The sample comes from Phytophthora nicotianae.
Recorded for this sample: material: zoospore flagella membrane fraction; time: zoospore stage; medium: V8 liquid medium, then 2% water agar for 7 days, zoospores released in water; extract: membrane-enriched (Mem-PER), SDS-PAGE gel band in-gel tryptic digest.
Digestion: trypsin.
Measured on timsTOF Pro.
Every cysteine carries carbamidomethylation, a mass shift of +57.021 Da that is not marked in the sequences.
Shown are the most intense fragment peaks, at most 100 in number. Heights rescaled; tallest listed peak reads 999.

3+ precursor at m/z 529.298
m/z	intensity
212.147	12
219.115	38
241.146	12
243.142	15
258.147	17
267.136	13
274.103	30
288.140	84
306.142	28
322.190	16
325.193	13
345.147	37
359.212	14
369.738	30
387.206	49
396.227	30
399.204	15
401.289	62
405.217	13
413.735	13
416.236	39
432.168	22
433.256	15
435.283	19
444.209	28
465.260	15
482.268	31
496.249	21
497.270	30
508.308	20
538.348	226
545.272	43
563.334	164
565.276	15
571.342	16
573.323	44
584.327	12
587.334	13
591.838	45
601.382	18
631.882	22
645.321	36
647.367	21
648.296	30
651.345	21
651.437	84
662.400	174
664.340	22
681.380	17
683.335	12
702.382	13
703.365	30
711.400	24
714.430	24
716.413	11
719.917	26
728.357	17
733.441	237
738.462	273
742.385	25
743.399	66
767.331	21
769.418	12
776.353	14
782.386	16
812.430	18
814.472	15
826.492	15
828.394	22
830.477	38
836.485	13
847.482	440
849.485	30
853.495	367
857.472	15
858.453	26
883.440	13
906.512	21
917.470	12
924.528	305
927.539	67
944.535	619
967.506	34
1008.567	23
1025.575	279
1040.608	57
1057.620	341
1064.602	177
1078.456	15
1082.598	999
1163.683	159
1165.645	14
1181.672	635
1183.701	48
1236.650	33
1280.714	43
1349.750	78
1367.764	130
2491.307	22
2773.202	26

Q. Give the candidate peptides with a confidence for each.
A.
1. FASVVGTADSIHLLR 99%

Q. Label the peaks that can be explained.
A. 219.115: b2 | 258.147: ASV internal | 274.103: ADS internal | 288.140: b3-H2O | 306.142: b3 | 369.738: y6^2 | 387.206: b4-H2O | 401.289: y3 | 405.217: b4 | 538.348: y4 | 651.437: y5 | 711.400: y14-NH3^2 | 719.917: y14^2 | 738.462: y6 | 853.495: y7 | 906.512: y8-H2O | 924.528: y8 | 1008.567: y9-NH3 | 1025.575: y9 | 1064.602: y10-H2O | 1082.598: y10 | 1181.672: y11 | 1280.714: y12 | 1349.750: y13-H2O | 1367.764: y13
Probably co-isolated: LPNAVQLFR/2 at m/z 529.31, with 322.190: y2 | 396.227: b4 | 563.334: y4 | 662.400: y5 | 733.441: y6 | 847.482: y7 | 944.535: y8